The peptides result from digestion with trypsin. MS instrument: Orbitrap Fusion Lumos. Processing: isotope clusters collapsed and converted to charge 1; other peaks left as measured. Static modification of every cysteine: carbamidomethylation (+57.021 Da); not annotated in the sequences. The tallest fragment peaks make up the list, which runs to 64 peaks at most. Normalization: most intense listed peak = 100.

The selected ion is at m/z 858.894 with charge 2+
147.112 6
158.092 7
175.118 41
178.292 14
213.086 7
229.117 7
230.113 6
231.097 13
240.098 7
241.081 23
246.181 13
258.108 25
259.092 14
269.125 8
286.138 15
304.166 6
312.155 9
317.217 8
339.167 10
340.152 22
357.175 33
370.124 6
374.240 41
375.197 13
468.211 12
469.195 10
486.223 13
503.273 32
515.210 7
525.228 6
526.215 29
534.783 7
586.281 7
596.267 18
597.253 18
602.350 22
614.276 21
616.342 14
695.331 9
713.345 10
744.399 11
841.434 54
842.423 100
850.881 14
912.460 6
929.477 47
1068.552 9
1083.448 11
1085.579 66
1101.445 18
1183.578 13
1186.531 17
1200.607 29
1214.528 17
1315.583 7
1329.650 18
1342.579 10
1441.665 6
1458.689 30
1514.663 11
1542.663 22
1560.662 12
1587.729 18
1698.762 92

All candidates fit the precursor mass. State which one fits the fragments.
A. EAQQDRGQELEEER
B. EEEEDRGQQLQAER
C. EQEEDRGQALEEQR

Selected: B, EEEEDRGQQLQAER.

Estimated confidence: 99%
Interpreted peaks: 158.092 = y1-NH3; 175.118 = y1; 231.097 = a2; 241.081 = b2-H2O; 259.092 = b2; 370.124 = b3-H2O; 375.197 = y3; 534.783 = y9-NH3 2+; 616.342 = y5; 744.399 = y6; 912.460 = y8-NH3; 929.477 = y8; 1068.552 = y9-NH3; 1085.579 = y9; 1101.445 = b9; 1183.578 = y10-NH3; 1186.531 = a10; 1200.607 = y10; 1214.528 = b10; 1329.650 = y11; 1342.579 = b11; 1441.665 = y12-NH3; 1458.689 = y12; 1514.663 = a13; 1542.663 = b13; 1587.729 = y13